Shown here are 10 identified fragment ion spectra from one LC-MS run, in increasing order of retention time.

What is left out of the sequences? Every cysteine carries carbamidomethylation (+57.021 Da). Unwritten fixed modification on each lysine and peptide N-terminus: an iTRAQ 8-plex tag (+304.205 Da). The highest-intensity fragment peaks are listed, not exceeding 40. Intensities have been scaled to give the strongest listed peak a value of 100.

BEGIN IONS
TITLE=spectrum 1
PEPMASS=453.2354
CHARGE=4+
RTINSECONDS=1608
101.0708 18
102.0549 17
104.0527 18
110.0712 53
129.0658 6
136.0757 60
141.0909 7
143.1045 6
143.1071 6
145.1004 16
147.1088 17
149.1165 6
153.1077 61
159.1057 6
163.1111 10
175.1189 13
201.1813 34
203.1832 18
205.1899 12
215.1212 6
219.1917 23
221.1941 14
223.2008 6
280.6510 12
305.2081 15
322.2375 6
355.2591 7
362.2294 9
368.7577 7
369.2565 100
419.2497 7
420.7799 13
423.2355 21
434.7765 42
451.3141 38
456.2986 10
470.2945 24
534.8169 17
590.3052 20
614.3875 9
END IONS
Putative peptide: GGFGSRPTDAHFTR
Estimated confidence: 90%
Marked peaks: 110.0712 H immonium, 423.2355 y3, 590.3052 b9 2+, 175.1189 y1, 280.6510 y4 2+, 362.2294 b1, 419.2497 b2

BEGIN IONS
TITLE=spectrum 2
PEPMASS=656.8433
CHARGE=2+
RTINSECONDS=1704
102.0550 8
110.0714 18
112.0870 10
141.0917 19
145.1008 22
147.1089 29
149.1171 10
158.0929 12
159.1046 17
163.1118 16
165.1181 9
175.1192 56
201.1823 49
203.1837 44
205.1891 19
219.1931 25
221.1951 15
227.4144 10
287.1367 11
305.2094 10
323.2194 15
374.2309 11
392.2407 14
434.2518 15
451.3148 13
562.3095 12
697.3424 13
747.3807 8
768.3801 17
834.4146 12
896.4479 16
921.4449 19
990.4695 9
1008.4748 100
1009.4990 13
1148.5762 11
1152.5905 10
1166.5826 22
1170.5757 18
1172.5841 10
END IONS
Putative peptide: SSSMAAGLER
Estimated confidence: 99%
Marked peaks: 175.1192 y1, 921.4449 y9, 768.3801 b5, 896.4479 b7, 392.2407 b1, 697.3424 b4, 834.4146 y8, 158.0929 y1-NH3, 287.1367 y2-NH3, 112.0870 R-NH3 immonium, 747.3807 y7, 102.0550 E immonium

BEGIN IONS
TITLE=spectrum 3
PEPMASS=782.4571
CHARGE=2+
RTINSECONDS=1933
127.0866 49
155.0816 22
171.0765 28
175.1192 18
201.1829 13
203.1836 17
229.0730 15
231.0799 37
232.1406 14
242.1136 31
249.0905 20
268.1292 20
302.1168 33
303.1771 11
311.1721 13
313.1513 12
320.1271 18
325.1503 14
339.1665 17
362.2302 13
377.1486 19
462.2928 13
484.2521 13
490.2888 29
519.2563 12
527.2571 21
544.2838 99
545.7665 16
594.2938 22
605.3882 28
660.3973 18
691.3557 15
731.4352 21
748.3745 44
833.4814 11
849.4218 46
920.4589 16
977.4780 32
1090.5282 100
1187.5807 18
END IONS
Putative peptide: GQIGAPMPGK
Estimated confidence: 90%
Marked peaks: 490.2888 b2, 605.3882 y3, 731.4352 b5, 660.3973 b4, 462.2928 a2, 362.2302 b1, 833.4814 y5

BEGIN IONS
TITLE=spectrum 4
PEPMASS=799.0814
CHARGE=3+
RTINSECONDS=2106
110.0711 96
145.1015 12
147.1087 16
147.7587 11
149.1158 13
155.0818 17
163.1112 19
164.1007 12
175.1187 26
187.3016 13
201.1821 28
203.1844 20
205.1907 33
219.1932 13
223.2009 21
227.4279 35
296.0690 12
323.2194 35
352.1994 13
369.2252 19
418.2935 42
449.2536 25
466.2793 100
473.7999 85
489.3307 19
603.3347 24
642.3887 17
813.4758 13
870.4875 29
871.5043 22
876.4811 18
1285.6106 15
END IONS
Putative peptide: LASQGDSM(+15.99)SSQLGPIHPPPR
Estimated confidence: 90%
Marked peaks: 466.2793 y4, 110.0711 H immonium, 418.2935 b1, 870.4875 y8, 175.1187 y1, 449.2536 y4-NH3, 603.3347 y5, 369.2252 y3, 489.3307 b2, 876.4811 b6, 155.0818 internal GP, 813.4758 y7, 352.1994 y3-NH3

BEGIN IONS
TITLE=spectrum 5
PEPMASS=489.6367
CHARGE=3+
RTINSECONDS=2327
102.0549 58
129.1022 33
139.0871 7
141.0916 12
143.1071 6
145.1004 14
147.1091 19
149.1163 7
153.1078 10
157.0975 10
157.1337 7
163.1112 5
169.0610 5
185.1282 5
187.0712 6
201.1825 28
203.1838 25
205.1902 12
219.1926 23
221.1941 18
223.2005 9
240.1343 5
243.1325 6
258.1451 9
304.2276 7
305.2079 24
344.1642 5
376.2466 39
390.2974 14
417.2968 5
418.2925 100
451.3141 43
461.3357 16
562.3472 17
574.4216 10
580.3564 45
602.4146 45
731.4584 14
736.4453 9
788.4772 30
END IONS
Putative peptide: LALEGVEK
Estimated confidence: 99%
Marked peaks: 418.2925 b1, 102.0549 E immonium, 580.3564 y2, 602.4146 b3, 451.3141 y1, 129.1022 internal GV-CO, 788.4772 b5, 305.2079 tag ion, 562.3472 y2-H2O, 461.3357 a2, 390.2974 a1, 731.4584 b4, 157.0975 internal GV, 574.4216 a3, 736.4453 y4, 157.1337 internal AL-CO, 187.0712 internal EG, 243.1325 internal LE, 169.0610 internal EG-H2O, 185.1282 internal AL

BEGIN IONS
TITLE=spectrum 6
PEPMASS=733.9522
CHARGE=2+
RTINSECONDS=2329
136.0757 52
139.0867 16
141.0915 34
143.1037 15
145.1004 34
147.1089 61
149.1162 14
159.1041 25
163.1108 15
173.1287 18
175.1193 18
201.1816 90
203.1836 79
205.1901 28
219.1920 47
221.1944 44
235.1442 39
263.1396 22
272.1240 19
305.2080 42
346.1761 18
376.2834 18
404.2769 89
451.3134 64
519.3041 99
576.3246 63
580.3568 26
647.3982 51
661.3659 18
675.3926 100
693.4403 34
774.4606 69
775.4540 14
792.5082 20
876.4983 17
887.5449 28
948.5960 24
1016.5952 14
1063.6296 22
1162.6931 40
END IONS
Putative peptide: VDGVVLEK
Estimated confidence: 99%
Marked peaks: 675.3926 b4, 519.3041 b2, 404.2769 b1, 774.4606 b5, 451.3134 y1, 576.3246 b3, 647.3982 a4, 305.2080 tag ion, 693.4403 y3, 887.5449 b6, 580.3568 y2, 948.5960 y6, 1063.6296 y7, 792.5082 y4, 272.1240 internal DGV, 376.2834 a1, 1016.5952 b7

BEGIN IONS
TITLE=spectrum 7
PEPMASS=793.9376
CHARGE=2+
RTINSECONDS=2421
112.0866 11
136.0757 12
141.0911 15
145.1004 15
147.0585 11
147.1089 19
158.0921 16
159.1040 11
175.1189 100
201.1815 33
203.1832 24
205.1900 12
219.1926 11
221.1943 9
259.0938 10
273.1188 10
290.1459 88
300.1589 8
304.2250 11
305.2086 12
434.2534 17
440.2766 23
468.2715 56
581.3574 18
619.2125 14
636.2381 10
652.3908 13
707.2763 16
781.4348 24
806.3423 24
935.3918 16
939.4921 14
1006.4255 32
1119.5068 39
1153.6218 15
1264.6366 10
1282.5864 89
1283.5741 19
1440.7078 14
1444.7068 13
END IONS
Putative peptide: ETISSTATLGFR
Estimated confidence: 90%
Marked peaks: 175.1189 y1, 434.2534 b1, 158.0921 y1-NH3, 1153.6218 y11, 939.4921 y9, 112.0866 R-NH3 immonium

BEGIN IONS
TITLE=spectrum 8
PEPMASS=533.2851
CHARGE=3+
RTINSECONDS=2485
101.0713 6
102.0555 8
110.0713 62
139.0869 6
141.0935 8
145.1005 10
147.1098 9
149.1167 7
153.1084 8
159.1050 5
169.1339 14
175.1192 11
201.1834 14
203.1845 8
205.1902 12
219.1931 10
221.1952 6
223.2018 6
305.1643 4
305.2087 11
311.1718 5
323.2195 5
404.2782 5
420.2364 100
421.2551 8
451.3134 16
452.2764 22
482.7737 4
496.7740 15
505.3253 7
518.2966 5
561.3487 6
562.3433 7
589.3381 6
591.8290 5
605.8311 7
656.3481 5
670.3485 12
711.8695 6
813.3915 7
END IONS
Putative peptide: FHPVNYDVFR
Estimated confidence: 95%
Marked peaks: 110.0713 H immonium, 452.2764 b1, 175.1192 y1, 421.2551 y3, 813.3915 y6, 589.3381 b2, 561.3487 a2, 311.1718 internal PVN, 305.1643 y2-NH3

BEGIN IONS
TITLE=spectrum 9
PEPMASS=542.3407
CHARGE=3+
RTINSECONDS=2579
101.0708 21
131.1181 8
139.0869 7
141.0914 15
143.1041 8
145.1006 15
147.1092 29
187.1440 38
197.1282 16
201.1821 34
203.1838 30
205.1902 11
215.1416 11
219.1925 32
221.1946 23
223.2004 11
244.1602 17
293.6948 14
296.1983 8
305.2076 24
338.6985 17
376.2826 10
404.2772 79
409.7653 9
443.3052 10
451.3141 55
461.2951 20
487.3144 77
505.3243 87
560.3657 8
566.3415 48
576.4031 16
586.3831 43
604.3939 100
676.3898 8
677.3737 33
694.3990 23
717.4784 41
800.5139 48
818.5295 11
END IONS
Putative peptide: VTVLTLQDK
Estimated confidence: 99%
Marked peaks: 604.3939 b3, 505.3243 b2, 404.2772 b1, 487.3144 b2-H2O, 451.3141 y1, 800.5139 b5-H2O, 566.3415 y2, 586.3831 b3-H2O, 717.4784 b4, 677.3737 y3-NH3, 694.3990 y3, 101.0708 Q immonium, 338.6985 y3-H2O 2+, 576.4031 a3, 818.5295 b5, 376.2826 a1, 676.3898 y3-H2O

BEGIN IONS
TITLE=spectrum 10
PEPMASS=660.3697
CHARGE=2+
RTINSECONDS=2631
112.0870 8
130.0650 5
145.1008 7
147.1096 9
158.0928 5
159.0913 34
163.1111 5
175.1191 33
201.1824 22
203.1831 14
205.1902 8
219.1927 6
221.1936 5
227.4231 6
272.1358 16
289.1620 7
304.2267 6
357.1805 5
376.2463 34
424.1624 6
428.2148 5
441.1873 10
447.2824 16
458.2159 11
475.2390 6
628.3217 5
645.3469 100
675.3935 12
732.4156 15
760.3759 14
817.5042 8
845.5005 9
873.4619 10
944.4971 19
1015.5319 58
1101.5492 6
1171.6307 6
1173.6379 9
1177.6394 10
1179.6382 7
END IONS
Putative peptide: AALDGLWNR
Estimated confidence: 99%
Marked peaks: 645.3469 y5, 159.0913 W immonium, 376.2463 b1, 175.1191 y1, 944.4971 y8, 447.2824 b2, 272.1358 y2-NH3, 732.4156 b5, 760.3759 y6, 675.3935 b4, 458.2159 y3-NH3, 873.4619 y7, 845.5005 b6, 817.5042 a6, 112.0870 R-NH3 immonium, 289.1620 y2, 475.2390 y3, 628.3217 y5-NH3, 158.0928 y1-NH3

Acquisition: Sample from Capra hircus. The sample: strain: Anhui white goat; material: ovary; itraq mix: prepubertal and pubertal ovaries. Proteolytic enzyme: trypsin. The mass spectrometer was Q Exactive HF.